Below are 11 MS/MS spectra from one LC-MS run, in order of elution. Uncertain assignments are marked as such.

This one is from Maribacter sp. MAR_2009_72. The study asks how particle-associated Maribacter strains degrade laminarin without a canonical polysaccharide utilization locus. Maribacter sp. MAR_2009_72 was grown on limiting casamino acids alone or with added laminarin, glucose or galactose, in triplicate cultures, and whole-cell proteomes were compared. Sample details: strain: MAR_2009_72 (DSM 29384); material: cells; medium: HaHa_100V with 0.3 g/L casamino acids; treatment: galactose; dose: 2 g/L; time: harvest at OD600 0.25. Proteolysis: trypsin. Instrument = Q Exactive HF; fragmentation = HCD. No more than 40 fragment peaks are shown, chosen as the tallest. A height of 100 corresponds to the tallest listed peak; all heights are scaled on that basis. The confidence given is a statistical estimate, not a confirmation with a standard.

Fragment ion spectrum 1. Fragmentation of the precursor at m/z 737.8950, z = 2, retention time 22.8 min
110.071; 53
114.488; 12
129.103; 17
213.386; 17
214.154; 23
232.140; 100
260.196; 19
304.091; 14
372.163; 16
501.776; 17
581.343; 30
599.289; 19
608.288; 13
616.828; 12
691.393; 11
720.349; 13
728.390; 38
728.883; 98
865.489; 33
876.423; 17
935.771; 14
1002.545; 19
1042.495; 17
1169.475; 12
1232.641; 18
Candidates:
* QLTEHGLNPSHLK with an M+1 precursor | 0.90
Molecular formula: C64H104N20O20; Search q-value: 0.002
Fragment annotation:
110.071; 53 <H immonium>
114.488; 12 <unassigned>
129.103; 17 <y1-18>
213.386; 17 <unassigned>
214.154; 23 <a2>
232.140; 100 <unassigned>
260.196; 19 <y2>
304.091; 14 <unassigned>
372.163; 16 <unassigned>
501.776; 17 <y9(2+)>
581.343; 30 <y5>
599.289; 19 <b11-17(2+)>
608.288; 13 <unassigned>
616.828; 12 <y11(2+)>
691.393; 11 <unassigned>
720.349; 13 <unassigned>
728.390; 38 <p-18(2+)>
728.883; 98 <p-17(2+)>
865.489; 33 <y8>
876.423; 17 <b8-17>
935.771; 14 <unassigned>
1002.545; 19 <y9>
1042.495; 17 <unassigned>
1169.475; 12 <unassigned>
1232.641; 18 <y11>

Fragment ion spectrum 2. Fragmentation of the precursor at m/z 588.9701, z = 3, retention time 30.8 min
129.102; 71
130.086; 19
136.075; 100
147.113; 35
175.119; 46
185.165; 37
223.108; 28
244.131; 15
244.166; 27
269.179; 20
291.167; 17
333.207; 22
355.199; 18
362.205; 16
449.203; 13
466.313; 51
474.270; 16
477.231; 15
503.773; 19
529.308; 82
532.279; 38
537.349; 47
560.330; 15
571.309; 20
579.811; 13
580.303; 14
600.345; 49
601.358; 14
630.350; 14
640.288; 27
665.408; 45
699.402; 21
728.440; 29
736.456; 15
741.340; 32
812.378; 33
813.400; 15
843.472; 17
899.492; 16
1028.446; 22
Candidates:
* RVPLAQASEATYDASGK with an M+1 precursor | 0.99
Molecular formula: C75H122N22O27; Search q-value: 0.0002
Fragment annotation:
129.102; 71 <y1-18>
130.086; 19 <y1-17>
136.075; 100 <Y immonium>
147.113; 35 <y1>
175.119; 46 <unassigned>
185.165; 37 <unassigned>
223.108; 28 <unassigned>
244.131; 15 <unassigned>
244.166; 27 <unassigned>
269.179; 20 <b5(2+)>
291.167; 17 <y3>
333.207; 22 <b6(2+)>
355.199; 18 <unassigned>
362.205; 16 <y4>
449.203; 13 <unassigned>
466.313; 51 <b4>
474.270; 16 <unassigned>
477.231; 15 <y5>
503.773; 19 <b10-17(2+)>
529.308; 82 <unassigned>
532.279; 38 <unassigned>
537.349; 47 <b5>
560.330; 15 <unassigned>
571.309; 20 <unassigned>
579.811; 13 <unassigned>
580.303; 14 <unassigned>
600.345; 49 <unassigned>
601.358; 14 <unassigned>
630.350; 14 <unassigned>
640.288; 27 <y6>
665.408; 45 <b6>
699.402; 21 <unassigned>
728.440; 29 <unassigned>
736.456; 15 <unassigned>
741.340; 32 <y7>
812.378; 33 <y8>
813.400; 15 <unassigned>
843.472; 17 <unassigned>
899.492; 16 <unassigned>
1028.446; 22 <y10>

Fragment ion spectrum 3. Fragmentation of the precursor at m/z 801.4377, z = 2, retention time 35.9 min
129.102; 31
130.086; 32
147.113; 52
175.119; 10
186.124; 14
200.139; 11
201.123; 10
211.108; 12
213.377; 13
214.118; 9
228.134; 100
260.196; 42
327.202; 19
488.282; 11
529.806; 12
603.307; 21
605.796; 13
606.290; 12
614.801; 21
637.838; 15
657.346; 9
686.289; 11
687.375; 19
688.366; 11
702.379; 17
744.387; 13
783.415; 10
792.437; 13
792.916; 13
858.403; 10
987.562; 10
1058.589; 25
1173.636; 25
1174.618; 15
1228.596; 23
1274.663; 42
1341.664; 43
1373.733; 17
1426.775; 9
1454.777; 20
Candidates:
* INVTDAQDRNTLIK with an M+1 precursor | 0.99
Molecular formula: C67H117N21O24; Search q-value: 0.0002
Fragment annotation:
129.102; 31 <y1-18>
130.086; 32 <y1-17>
147.113; 52 <y1>
175.119; 10 <unassigned>
186.124; 14 <int NV-28>
200.139; 11 <a2>
201.123; 10 <int VT>
211.108; 12 <b2-17>
213.377; 13 <unassigned>
214.118; 9 <int NV>
228.134; 100 <b2>
260.196; 42 <y2>
327.202; 19 <b3>
488.282; 11 <unassigned>
529.806; 12 <y9(2+)>
603.307; 21 <unassigned>
605.796; 13 <b11-18(2+)>
606.290; 12 <b11-17(2+)>
614.801; 21 <b11(2+)>
637.838; 15 <y11(2+)>
657.346; 9 <unassigned>
686.289; 11 <unassigned>
687.375; 19 <y12(2+)>
688.366; 11 <unassigned>
702.379; 17 <unassigned>
744.387; 13 <y13(2+)>
783.415; 10 <unassigned>
792.437; 13 <p-17(2+)>
792.916; 13 <unassigned>
858.403; 10 <unassigned>
987.562; 10 <y8>
1058.589; 25 <y9>
1173.636; 25 <y10>
1174.618; 15 <unassigned>
1228.596; 23 <b11>
1274.663; 42 <y11>
1341.664; 43 <b12>
1373.733; 17 <y12>
1426.775; 9 <unassigned>
1454.777; 20 <b13>

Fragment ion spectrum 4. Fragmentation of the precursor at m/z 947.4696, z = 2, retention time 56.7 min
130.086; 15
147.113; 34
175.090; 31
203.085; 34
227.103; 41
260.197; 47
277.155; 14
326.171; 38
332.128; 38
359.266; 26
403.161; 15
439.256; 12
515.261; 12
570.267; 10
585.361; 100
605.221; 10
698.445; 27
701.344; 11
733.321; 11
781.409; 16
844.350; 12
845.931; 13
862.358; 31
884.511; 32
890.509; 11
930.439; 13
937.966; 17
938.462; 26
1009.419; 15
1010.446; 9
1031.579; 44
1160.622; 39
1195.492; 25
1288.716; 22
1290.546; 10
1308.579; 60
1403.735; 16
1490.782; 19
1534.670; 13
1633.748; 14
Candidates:
* AMEASDKEFGELPEVLK with an M+1 precursor | 0.99
Molecular formula: C83H133N19O29S; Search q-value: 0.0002
Fragment annotation:
130.086; 15 <y1-17>
147.113; 34 <y1>
175.090; 31 <a2>
203.085; 34 <b2>
227.103; 41 <int PE>
260.197; 47 <y2>
277.155; 14 <unassigned>
326.171; 38 <int PEV>
332.128; 38 <b3>
359.266; 26 <y3>
403.161; 15 <b4>
439.256; 12 <int LPEV>
515.261; 12 <unassigned>
570.267; 10 <unassigned>
585.361; 100 <y5>
605.221; 10 <b6>
698.445; 27 <y6>
701.344; 11 <unassigned>
733.321; 11 <b7>
781.409; 16 <y14(2+)>
844.350; 12 <b8-18>
845.931; 13 <y15(2+)>
862.358; 31 <b8>
884.511; 32 <y8>
890.509; 11 <unassigned>
930.439; 13 <unassigned>
937.966; 17 <p-18(2+)>
938.462; 26 <p-17(2+)>
1009.419; 15 <b9>
1010.446; 9 <unassigned>
1031.579; 44 <y9>
1160.622; 39 <y10>
1195.492; 25 <b11>
1288.716; 22 <y11>
1290.546; 10 <unassigned>
1308.579; 60 <b12>
1403.735; 16 <y12>
1490.782; 19 <y13>
1534.670; 13 <b14>
1633.748; 14 <b15>

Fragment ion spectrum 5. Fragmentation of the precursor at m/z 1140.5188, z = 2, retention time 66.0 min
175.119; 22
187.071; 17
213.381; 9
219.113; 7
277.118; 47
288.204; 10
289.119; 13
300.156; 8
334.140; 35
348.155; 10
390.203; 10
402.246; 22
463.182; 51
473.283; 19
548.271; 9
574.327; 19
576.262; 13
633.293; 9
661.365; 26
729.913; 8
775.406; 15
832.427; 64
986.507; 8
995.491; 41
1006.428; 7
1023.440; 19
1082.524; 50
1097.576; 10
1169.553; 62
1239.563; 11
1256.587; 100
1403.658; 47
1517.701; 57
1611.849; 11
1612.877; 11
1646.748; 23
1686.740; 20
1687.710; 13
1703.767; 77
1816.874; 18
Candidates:
* DAFELGENFSSSYGNSTANLR with an M+1 precursor | 0.99
Molecular formula: C97H143N27O37; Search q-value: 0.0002
Fragment annotation:
175.119; 22 <y1>
187.071; 17 <b2>
213.381; 9 <unassigned>
219.113; 7 <int AF>
277.118; 47 <int FE>
288.204; 10 <y2>
289.119; 13 <unassigned>
300.156; 8 <int ELG>
334.140; 35 <b3>
348.155; 10 <int AFE>
390.203; 10 <int FEL>
402.246; 22 <y3>
463.182; 51 <b4>
473.283; 19 <y4>
548.271; 9 <a5>
574.327; 19 <y5>
576.262; 13 <b5>
633.293; 9 <b6>
661.365; 26 <y6>
729.913; 8 <unassigned>
775.406; 15 <y7>
832.427; 64 <y8>
986.507; 8 <unassigned>
995.491; 41 <y9>
1006.428; 7 <unassigned>
1023.440; 19 <b9>
1082.524; 50 <y10>
1097.576; 10 <unassigned>
1169.553; 62 <y11>
1239.563; 11 <y12-17>
1256.587; 100 <y12>
1403.658; 47 <y13>
1517.701; 57 <y14>
1611.849; 11 <unassigned>
1612.877; 11 <unassigned>
1646.748; 23 <y15>
1686.740; 20 <y16-17>
1687.710; 13 <unassigned>
1703.767; 77 <y16>
1816.874; 18 <unassigned>

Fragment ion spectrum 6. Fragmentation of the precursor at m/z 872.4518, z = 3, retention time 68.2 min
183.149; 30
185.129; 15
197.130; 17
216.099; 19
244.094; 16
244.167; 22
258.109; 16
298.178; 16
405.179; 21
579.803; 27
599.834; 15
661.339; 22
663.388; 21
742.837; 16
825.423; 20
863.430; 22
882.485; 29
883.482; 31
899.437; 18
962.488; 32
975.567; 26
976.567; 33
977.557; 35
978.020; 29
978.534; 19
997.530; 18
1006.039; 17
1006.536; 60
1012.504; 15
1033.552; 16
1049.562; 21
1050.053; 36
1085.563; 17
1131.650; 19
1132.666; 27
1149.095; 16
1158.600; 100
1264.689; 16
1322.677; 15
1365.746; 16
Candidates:
* GIENTSGPLGQGHTM(ox)GVGAAVAANFLK with an M+2 precursor | 0.55
* other | 0.45
Fragment annotation:
183.149; 30 <unassigned>
185.129; 15 <unassigned>
197.130; 17 <unassigned>
216.099; 19 <unassigned>
244.094; 16 <unassigned>
244.167; 22 <unassigned>
258.109; 16 <unassigned>
298.178; 16 <unassigned>
405.179; 21 <unassigned>
579.803; 27 <unassigned>
599.834; 15 <unassigned>
661.339; 22 <unassigned>
663.388; 21 <y6>
742.837; 16 <unassigned>
825.423; 20 <unassigned>
863.430; 22 <unassigned>
882.485; 29 <unassigned>
883.482; 31 <unassigned>
899.437; 18 <unassigned>
962.488; 32 <unassigned>
975.567; 26 <unassigned>
976.567; 33 <unassigned>
977.557; 35 <unassigned>
978.020; 29 <y20(2+)>
978.534; 19 <unassigned>
997.530; 18 <y21-18(2+)>
1006.039; 17 <unassigned>
1006.536; 60 <y21(2+)>
1012.504; 15 <unassigned>
1033.552; 16 <unassigned>
1049.562; 21 <unassigned>
1050.053; 36 <y22(2+)>
1085.563; 17 <unassigned>
1131.650; 19 <unassigned>
1132.666; 27 <unassigned>
1149.095; 16 <y24-17(2+)>
1158.600; 100 <unassigned>
1264.689; 16 <y13>
1322.677; 15 <unassigned>
1365.746; 16 <y14>

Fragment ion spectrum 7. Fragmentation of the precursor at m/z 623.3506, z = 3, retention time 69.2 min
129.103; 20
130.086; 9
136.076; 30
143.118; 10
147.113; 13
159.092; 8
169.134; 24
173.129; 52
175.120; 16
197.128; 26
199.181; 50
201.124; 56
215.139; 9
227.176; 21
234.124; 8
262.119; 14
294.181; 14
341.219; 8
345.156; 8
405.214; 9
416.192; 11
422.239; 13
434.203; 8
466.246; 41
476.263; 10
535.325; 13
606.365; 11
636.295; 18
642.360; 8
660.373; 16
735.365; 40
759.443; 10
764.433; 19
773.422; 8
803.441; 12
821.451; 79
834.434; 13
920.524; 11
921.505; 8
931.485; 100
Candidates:
* LINFTAVSTVGGTALQFK with an M+1 precursor | 0.99
Molecular formula: C86H139N21O25; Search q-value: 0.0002
Fragment annotation:
129.103; 20 <y1-18>
130.086; 9 <y1-17>
136.076; 30 <unassigned>
143.118; 10 <unassigned>
147.113; 13 <y1>
159.092; 8 <unassigned>
169.134; 24 <unassigned>
173.129; 52 <unassigned>
175.120; 16 <unassigned>
197.128; 26 <unassigned>
199.181; 50 <a2>
201.124; 56 <unassigned>
215.139; 9 <unassigned>
227.176; 21 <b2>
234.124; 8 <unassigned>
262.119; 14 <unassigned>
294.181; 14 <y2>
341.219; 8 <b3>
345.156; 8 <unassigned>
405.214; 9 <y3-17>
416.192; 11 <unassigned>
422.239; 13 <y3>
434.203; 8 <int NFTA>
466.246; 41 <unassigned>
476.263; 10 <unassigned>
535.325; 13 <y4>
606.365; 11 <y5>
636.295; 18 <unassigned>
642.360; 8 <b6-18>
660.373; 16 <b6>
735.365; 40 <unassigned>
759.443; 10 <b7>
764.433; 19 <y7>
773.422; 8 <unassigned>
803.441; 12 <y8-18>
821.451; 79 <y8>
834.434; 13 <unassigned>
920.524; 11 <y9>
921.505; 8 <unassigned>
931.485; 100 <unassigned>

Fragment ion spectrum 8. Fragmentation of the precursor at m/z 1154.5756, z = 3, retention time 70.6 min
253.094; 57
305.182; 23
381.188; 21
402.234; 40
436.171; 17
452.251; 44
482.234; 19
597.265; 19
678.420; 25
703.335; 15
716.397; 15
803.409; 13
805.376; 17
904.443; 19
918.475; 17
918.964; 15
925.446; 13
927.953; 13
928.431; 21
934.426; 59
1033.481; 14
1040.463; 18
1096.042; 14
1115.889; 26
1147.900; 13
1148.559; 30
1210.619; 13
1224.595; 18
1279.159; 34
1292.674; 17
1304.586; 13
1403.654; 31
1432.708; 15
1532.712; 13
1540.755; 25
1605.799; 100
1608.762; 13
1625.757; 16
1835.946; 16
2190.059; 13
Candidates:
* DHKTDSIQDLANATDTKPTDQELEDLIFASK with an M+2 precursor | 0.85
* other | 0.15
Molecular formula: C147H235N39O57; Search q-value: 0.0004
Fragment annotation:
253.094; 57 <b2>
305.182; 23 <y3>
381.188; 21 <b3>
402.234; 40 <unassigned>
436.171; 17 <unassigned>
452.251; 44 <y4>
482.234; 19 <b4>
597.265; 19 <b5>
678.420; 25 <y6>
703.335; 15 <unassigned>
716.397; 15 <unassigned>
803.409; 13 <y14(2+)>
805.376; 17 <unassigned>
904.443; 19 <unassigned>
918.475; 17 <unassigned>
918.964; 15 <unassigned>
925.446; 13 <b8>
927.953; 13 <b17(2+)>
928.431; 21 <unassigned>
934.426; 59 <unassigned>
1033.481; 14 <unassigned>
1040.463; 18 <b9>
1096.042; 14 <unassigned>
1115.889; 26 <unassigned>
1147.900; 13 <p-18(3+)>
1148.559; 30 <b21(2+)>
1210.619; 13 <y22(2+)>
1224.595; 18 <b11>
1279.159; 34 <unassigned>
1292.674; 17 <y11>
1304.586; 13 <unassigned>
1403.654; 31 <unassigned>
1432.708; 15 <unassigned>
1532.712; 13 <unassigned>
1540.755; 25 <unassigned>
1605.799; 100 <y14>
1608.762; 13 <unassigned>
1625.757; 16 <b15>
1835.946; 16 <unassigned>
2190.059; 13 <unassigned>

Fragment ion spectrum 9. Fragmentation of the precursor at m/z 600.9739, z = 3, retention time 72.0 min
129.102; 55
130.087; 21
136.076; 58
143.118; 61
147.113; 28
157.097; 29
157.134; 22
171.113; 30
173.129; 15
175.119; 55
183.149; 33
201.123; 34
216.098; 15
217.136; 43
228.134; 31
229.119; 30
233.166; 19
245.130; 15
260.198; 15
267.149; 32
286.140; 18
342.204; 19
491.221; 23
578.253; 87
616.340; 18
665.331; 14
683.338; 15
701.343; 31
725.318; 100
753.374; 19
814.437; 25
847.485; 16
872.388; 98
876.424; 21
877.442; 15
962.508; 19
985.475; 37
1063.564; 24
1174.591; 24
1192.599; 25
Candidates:
* ISTAQEAILFFSNSDR with an M+2 precursor | 0.99
Molecular formula: C79H123N21O27; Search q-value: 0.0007
Fragment annotation:
129.102; 55 <unassigned>
130.087; 21 <unassigned>
136.076; 58 <unassigned>
143.118; 61 <unassigned>
147.113; 28 <unassigned>
157.097; 29 <unassigned>
157.134; 22 <unassigned>
171.113; 30 <unassigned>
173.129; 15 <a2>
175.119; 55 <y1>
183.149; 33 <unassigned>
201.123; 34 <b2>
216.098; 15 <unassigned>
217.136; 43 <unassigned>
228.134; 31 <unassigned>
229.119; 30 <unassigned>
233.166; 19 <unassigned>
245.130; 15 <unassigned>
260.198; 15 <unassigned>
267.149; 32 <unassigned>
286.140; 18 <unassigned>
342.204; 19 <unassigned>
491.221; 23 <y4>
578.253; 87 <y5>
616.340; 18 <unassigned>
665.331; 14 <unassigned>
683.338; 15 <b7-18>
701.343; 31 <b7>
725.318; 100 <y6>
753.374; 19 <unassigned>
814.437; 25 <b8>
847.485; 16 <unassigned>
872.388; 98 <y7>
876.424; 21 <unassigned>
877.442; 15 <unassigned>
962.508; 19 <unassigned>
985.475; 37 <y8>
1063.564; 24 <unassigned>
1174.591; 24 <unassigned>
1192.599; 25 <unassigned>

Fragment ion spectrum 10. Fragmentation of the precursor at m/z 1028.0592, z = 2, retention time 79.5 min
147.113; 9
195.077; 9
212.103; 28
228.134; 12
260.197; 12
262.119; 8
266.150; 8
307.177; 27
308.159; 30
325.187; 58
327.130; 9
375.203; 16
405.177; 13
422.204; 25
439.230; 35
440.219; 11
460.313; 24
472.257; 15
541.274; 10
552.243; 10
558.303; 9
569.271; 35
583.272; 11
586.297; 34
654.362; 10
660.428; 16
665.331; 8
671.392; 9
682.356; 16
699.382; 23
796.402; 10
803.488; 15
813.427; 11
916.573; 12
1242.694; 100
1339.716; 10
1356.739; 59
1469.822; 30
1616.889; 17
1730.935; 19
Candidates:
* NPLNFINPNDIE(me)SISILK | 0.90
Molecular formula: C93H151N23O29; Mass error: -0.5 ppm; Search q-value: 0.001
Fragment annotation:
147.113; 9 <y1>
195.077; 9 <b2-17>
212.103; 28 <b2>
228.134; 12 <int LN>
260.197; 12 <y2>
262.119; 8 <int NF>
266.150; 8 <unassigned>
307.177; 27 <b3-18>
308.159; 30 <b3-17>
325.187; 58 <b3>
327.130; 9 <int PND>
375.203; 16 <int LNF>
405.177; 13 <unassigned>
422.204; 25 <b4-17>
439.230; 35 <b4>
440.219; 11 <unassigned>
460.313; 24 <y4>
472.257; 15 <int PLNF>
541.274; 10 <unassigned>
552.243; 10 <unassigned>
558.303; 9 <a5>
569.271; 35 <b5-17>
583.272; 11 <int PNDIE(me)>
586.297; 34 <b5>
654.362; 10 <unassigned>
660.428; 16 <y6>
665.331; 8 <unassigned>
671.392; 9 <a6>
682.356; 16 <b6-17>
699.382; 23 <b6>
796.402; 10 <b7-17>
803.488; 15 <y7>
813.427; 11 <b7>
916.573; 12 <y8>
1242.694; 100 <y11>
1339.716; 10 <y12-17>
1356.739; 59 <y12>
1469.822; 30 <y13>
1616.889; 17 <y14>
1730.935; 19 <y15>

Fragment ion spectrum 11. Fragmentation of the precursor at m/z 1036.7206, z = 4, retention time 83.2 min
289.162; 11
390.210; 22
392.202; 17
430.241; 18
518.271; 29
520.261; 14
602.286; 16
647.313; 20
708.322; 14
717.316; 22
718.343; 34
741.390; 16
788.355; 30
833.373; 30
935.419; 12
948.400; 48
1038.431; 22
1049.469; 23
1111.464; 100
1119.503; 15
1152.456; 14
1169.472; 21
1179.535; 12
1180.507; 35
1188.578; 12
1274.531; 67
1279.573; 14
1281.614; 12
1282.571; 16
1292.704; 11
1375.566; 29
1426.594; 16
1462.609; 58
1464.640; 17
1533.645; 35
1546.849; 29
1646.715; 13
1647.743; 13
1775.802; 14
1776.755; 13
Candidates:
* MFLQGMNTDMLTSQGTAIDQAIELASTYYDDAEQTNR with an M+1 precursor | 0.90
Molecular formula: C174H272N46O65S3; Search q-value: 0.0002
Fragment annotation:
289.162; 11 <y2>
390.210; 22 <y3>
392.202; 17 <b3>
430.241; 18 <unassigned>
518.271; 29 <y4>
520.261; 14 <b4>
602.286; 16 <unassigned>
647.313; 20 <y5>
708.322; 14 <b6>
717.316; 22 <unassigned>
718.343; 34 <y6>
741.390; 16 <unassigned>
788.355; 30 <unassigned>
833.373; 30 <y7>
935.419; 12 <unassigned>
948.400; 48 <y8>
1038.431; 22 <b9>
1049.469; 23 <unassigned>
1111.464; 100 <y9>
1119.503; 15 <unassigned>
1152.456; 14 <b10-17>
1169.472; 21 <b10>
1179.535; 12 <unassigned>
1180.507; 35 <unassigned>
1188.578; 12 <unassigned>
1274.531; 67 <y10>
1279.573; 14 <unassigned>
1281.614; 12 <unassigned>
1282.571; 16 <b11>
1292.704; 11 <unassigned>
1375.566; 29 <y11>
1426.594; 16 <unassigned>
1462.609; 58 <y12>
1464.640; 17 <unassigned>
1533.645; 35 <y13>
1546.849; 29 <unassigned>
1646.715; 13 <y14>
1647.743; 13 <unassigned>
1775.802; 14 <y15>
1776.755; 13 <unassigned>